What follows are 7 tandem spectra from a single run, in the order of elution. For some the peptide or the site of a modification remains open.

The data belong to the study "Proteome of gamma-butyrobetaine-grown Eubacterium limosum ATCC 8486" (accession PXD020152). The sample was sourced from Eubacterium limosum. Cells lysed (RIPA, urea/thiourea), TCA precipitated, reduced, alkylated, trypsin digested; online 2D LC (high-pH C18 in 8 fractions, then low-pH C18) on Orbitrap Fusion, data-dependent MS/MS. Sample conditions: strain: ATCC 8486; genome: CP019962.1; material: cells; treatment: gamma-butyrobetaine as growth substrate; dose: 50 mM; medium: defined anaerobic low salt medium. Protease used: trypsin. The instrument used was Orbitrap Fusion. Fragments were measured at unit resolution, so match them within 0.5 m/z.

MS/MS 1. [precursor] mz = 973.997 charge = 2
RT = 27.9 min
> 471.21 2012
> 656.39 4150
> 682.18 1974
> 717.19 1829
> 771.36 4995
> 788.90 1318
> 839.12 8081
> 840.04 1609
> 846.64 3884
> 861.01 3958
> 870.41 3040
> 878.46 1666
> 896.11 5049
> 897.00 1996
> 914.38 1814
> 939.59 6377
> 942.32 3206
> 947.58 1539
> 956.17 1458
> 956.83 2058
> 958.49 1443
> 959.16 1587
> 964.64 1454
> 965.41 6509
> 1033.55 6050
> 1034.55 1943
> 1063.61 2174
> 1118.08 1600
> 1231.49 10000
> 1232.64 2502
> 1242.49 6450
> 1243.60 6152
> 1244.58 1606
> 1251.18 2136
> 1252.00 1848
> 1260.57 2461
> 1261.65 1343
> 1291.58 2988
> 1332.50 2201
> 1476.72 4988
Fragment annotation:
471.21  y5
656.39  y7 +GQ
771.36  y8 +D
870.41  y9 +V
1033.55  y10 +Y
1260.57  y12 +NI
788.90  y16^2+
846.64  y17^2+ +N(deam)
896.11  y18^2+ +V
914.38  b10
1291.58  b13 +YVD
1476.72  b15 +GQ
965.41  parent-H2O^2+
1034.55  y10 iso1
1261.65  y12 iso1
Peptide call: GVVN(deam)GGTTNIYVDGQPVAGK (confidence 80%); GVVNGGTTN(deam)IYVDGQPVAGK (confidence 5%); something unlisted (confidence 15%)
These differ only in where the modification sits.

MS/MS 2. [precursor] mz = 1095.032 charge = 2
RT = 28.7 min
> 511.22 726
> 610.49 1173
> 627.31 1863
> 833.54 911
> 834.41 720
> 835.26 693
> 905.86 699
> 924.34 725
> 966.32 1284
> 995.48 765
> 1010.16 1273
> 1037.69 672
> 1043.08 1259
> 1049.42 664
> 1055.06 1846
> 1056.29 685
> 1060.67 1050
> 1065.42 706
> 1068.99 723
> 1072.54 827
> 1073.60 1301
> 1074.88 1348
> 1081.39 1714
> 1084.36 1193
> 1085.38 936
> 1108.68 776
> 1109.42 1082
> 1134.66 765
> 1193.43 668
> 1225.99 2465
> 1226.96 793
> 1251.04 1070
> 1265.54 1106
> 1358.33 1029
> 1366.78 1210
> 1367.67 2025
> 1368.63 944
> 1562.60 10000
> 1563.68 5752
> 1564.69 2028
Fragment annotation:
966.32  y10
1081.39  y11 +N(deam)
1265.54  y13 +AI
1366.78  y14 +T
1562.60  y16 +PV
1010.16  y20^2+
627.31  b6
924.34  b9 +PVT
995.48  b10 +A
1108.68  b11 +I
511.22  b5-NH3
1563.68  y16 iso1
Peptide call: AVENNVPVTAIN(deam)NSWGGSSSGK (confidence 80%); AVENNVPVTAINN(deam)SWGGSSSGK (confidence 10%)
These differ only in where the modification sits.
From protein: Uncharacterized protein (B2M23_13860, A0AAC9W447)
Organism: Eubacterium limosum

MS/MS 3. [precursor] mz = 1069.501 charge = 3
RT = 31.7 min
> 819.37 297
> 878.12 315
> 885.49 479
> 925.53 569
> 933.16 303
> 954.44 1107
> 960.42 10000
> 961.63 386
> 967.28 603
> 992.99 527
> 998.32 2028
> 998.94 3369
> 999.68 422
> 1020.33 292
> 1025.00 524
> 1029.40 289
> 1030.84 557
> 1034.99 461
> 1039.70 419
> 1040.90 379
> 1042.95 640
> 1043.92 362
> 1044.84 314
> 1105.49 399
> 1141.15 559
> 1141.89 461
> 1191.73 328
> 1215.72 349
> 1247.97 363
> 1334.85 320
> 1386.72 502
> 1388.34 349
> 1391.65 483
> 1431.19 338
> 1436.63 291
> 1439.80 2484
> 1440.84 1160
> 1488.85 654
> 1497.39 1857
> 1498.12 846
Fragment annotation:
885.49  y18^2+
1105.49  y21^2+ +YNY
1141.15  y22^2+ +A
1439.80  y28^2+
1497.39  y29^2+ +D
998.94  y29^3+
925.53  b9
1436.63  b13
954.44  y28-H2O^3+ or y28-NH3^3+
960.42  b19^2+ or y28^3+
Peptide call: VIDPN(deam)GNTIAYNYGPNSAGNFLGNVHDGADK as its M+1 isotope (confidence 65%); VIDPNGN(deam)TIAYNYGPNSAGNFLGNVHDGADK as its M+1 isotope (confidence 10%); something unlisted (confidence 25%)

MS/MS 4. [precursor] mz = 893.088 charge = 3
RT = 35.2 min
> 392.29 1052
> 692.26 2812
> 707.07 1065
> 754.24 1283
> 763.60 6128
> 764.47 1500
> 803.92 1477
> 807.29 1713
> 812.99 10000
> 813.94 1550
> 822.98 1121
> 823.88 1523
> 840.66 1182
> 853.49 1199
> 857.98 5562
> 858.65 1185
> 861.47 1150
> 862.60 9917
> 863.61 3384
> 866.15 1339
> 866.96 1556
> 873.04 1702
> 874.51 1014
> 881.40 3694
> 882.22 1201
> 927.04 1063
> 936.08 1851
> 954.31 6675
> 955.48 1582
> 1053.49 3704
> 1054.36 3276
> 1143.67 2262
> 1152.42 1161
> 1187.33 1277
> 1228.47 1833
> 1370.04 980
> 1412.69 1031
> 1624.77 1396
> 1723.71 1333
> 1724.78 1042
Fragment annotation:
392.29  y4
692.26  y7 +N(deam)GQ
807.29  y8 +D
954.31  y9 +F
1053.49  y10 +V
1152.42  y11 +V
857.98  y16^2+
861.47  b9
1412.69  b14
707.07  b14^2+
763.60  b15^2+ +L
1624.77  b16 +V
812.99  b16^2+
1723.71  b17 +V
862.60  b17^2+
936.08  b18^2+ +F
1187.33  b23^2+
754.24  b15-H2O^2+
803.92  b16-H2O^2+
853.49  b17-H2O^2+
927.04  b18-H2O^2+
1228.47  b24-H2O^2+
1143.67  b22^2+ or y22-H2O^2+
955.48  y9 iso1
1724.78  b17 iso1
Peptide call: TSGQSSLSLTDDGYLVVFDN(deam)GQSTGK (confidence 80%); TSGQSSLSLTDDGYLVVFDNGQ(deam)STGK (confidence 5%); something unlisted (confidence 15%)
These differ only in where the modification sits.

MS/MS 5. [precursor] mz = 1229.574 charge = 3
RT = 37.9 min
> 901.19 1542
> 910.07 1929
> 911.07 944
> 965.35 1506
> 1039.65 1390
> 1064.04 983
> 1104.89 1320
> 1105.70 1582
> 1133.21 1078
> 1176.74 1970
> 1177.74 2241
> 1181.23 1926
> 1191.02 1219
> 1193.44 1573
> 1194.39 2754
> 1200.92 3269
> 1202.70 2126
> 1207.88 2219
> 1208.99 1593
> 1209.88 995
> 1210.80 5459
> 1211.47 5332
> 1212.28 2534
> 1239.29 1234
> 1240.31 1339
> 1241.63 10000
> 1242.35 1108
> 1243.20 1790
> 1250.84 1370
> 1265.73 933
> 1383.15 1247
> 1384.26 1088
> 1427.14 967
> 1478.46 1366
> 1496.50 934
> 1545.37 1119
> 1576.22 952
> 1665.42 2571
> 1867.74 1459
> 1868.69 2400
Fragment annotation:
1867.74  y16
1104.89  y19^2+ +PGW
1241.63  y21^2+ +NC(cam)
1478.46  b12
910.07  b15^2+ +PGW
1211.47  b20^2+
1202.70  b20-H2O^2+
Peptide call: VFDM(ox)SQPVFHNC(cam)PGWPTYELTEVTYEAINPK as its M+1 isotope (confidence 30%); something unlisted (confidence 70%)

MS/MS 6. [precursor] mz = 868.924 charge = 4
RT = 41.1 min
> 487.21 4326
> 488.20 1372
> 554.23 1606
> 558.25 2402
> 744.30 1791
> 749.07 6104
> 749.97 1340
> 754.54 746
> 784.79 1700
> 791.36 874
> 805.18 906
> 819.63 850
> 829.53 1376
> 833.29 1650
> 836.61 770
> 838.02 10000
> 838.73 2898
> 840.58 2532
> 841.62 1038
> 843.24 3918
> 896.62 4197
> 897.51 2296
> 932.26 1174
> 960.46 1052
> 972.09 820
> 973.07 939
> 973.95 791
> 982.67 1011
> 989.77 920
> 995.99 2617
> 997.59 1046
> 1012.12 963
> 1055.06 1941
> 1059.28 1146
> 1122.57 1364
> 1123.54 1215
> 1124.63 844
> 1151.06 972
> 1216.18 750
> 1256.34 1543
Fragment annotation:
487.21  y4
558.25  y5 +A
744.30  y6 +W
960.46  y8 +SE
754.54  y13^2+
840.58  y15^2+ +AT
554.23  b5
896.62  b17^2+
932.26  b18^2+ +A
982.67  b19^2+ +T
1256.34  b24^2+
791.36  b8-H2O
838.02  b16-H2O^2+
1055.06  b20-H2O^2+
488.20  y4 iso1
Peptide call: FATAYPGTPSTEILENVATYDGIVSEWAPNEK as its M+2 isotope (confidence 90%)
Theoretical neutral mass: 3469.6565 Da
Cleavages seen: 8 of 31
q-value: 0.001
Residues whose order the peaks leave open: F1-Y5, P6-V17, Y20-V24, S25-E26, P29-K32

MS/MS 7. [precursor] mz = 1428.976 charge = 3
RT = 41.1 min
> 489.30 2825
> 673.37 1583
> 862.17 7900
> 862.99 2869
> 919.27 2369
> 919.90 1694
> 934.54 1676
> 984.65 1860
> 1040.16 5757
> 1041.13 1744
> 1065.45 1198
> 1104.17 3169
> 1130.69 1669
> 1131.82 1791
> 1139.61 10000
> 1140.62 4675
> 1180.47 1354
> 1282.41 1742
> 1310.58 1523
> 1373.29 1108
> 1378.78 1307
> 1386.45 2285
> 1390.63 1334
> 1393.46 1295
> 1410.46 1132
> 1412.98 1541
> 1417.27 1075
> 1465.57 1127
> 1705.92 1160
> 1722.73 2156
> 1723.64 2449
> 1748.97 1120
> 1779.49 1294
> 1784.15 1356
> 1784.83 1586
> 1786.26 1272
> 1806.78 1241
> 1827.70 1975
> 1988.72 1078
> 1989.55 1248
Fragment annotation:
489.30  y4
673.37  y6 +AI
934.54  y8 +NF
1065.45  y9 +M
1180.47  y10 +D
1722.73  y15
862.17  y15^2+
1040.16  y18^2+ +LEN
1104.17  y19^2+ +Q
1139.61  y20^2+ +A
1310.58  y23^2+ +ELV
1827.70  y33^2+
1465.57  b14
1130.69  y20-H2O^2+
1723.64  y15 iso1
Peptide call: NALSEDASSDAC(cam)DEAQELVAQLENPDTQTDMNFAISQVR as its M+2 isotope (confidence 85%); something unlisted (confidence 15%)
Theoretical neutral mass: 4281.8914 Da
Cleavages seen: 12 of 38
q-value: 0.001
Residues whose order the peaks leave open: N1-D6, A7-E14, A15-Q16, E17-V19, L22-N24, P25-T29, N32-F33, A34-I35, S36-R39